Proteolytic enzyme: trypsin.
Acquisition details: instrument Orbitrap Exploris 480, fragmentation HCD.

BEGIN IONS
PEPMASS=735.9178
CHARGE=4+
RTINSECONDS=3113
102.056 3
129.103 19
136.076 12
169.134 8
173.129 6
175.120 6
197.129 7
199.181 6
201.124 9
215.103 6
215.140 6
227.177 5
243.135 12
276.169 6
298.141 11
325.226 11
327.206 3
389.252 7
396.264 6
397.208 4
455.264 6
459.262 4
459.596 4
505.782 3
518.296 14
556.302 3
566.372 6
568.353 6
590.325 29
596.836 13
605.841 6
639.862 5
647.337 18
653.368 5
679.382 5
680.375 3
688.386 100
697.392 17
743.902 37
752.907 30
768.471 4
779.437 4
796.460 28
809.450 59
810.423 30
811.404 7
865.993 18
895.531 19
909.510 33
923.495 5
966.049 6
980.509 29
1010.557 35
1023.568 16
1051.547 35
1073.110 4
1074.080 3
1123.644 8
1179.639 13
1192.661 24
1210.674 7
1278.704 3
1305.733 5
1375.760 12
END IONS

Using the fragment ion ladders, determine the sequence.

The precursor ion (m/z 735.9178, charge 4+) has a neutral mass of 2939.642 Da.

Here is the y series, read from the C-terminus and starting from water plus a proton (19.018):
y1 175.120: +156.102 = R
y2 276.169: +101.049 = T
y3 389.252: +113.083 = L/I
y4 518.296: +129.044 = E
y5 647.337: +129.041 = E
y7 923.495: +276.158 = possibly L/I + Y (order not shown)
y8 980.509: +57.014 = G
y9 1051.547: +71.038 = A
y10 1179.639: +128.092 = K
y11 1278.704: +99.065 = V
y12 1375.760: +97.056 = P
Remaining mass between the last y ion and MH+: 1564.89 = a gap of unknown composition

Series: b; read from: N-terminus; start: a proton (1.007):
b(n) 327.206: +326.199 = a gap of unknown composition
b(n) 455.264: +128.058 = Q
b(n) 568.353: +113.089 = L/I
b(n) 697.392: +129.039 = E
b(n) 796.460: +99.068 = V
b(n) 895.531: +99.071 = V
b(n) 1010.557: +115.026 = D
b(n) 1123.644: +113.087 = L/I
b(n) 1210.674: +87.030 = S

The complement of y 1375.760 lies 355.22 from b 1210.674: a gap of unknown composition

These steps get as far as (326.199 Da)QLEVVDLS(355.22 Da)PVKAG(276.158 Da)EELTR, leaving the gaps open. Each L may be isoleucine.

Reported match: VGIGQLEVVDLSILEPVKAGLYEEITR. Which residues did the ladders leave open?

326.199 Da is VGIG, whose residues add up to 326.195.
355.22 Da is ILE, whose residues add up to 355.211.
276.158 Da is LY, whose residues add up to 276.147.
Calculated mass 2939.622 Da; observed 2939.642 Da.

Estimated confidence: almost certain, 99%
Ions assigned: 175.12 = y1, 276.17 = y2, 389.25 = y3, 518.30 = y4, 647.34 = y5, 923.50 = y7, 980.51 = y8, 1051.55 = y9, 1179.64 = y10, 590.33 = y10^2, 1278.70 = y11, 639.86 = y11^2, 1375.76 = y12, 688.39 = y12^2, 459.26 = y12^3, 752.91 = y13^2, 809.45 = y14^2, 865.99 = y15^2, 909.51 = y16^2, 966.05 = y17^2, 1023.57 = y18^2, 327.21 = b4, 455.26 = b5, 568.35 = b6, 697.39 = b7, 796.46 = b8, 895.53 = b9, 1010.56 = b10, 1123.64 = b11, 1210.67 = b12, 743.90 = y13-H2O^2, 679.38 = b7-H2O, 779.44 = b8-NH3, 1192.66 = b12-H2O, 129.10 = a2, 169.13 = internal-PV-CO, 173.13 = internal-LS-CO, 197.13 = internal-PV, 199.18 = internal-IL-CO, 201.12 = internal-LS, 215.10 = internal-VD, 215.14 = internal-IT, 227.18 = internal-IL, 243.14 = internal-LE, 325.23 = internal-PVK, 396.26 = internal-PVKA, 566.37 = internal-PVKAGL, 102.06 = imm. E, 136.08 = imm. Y, 459.60 = y12^3+i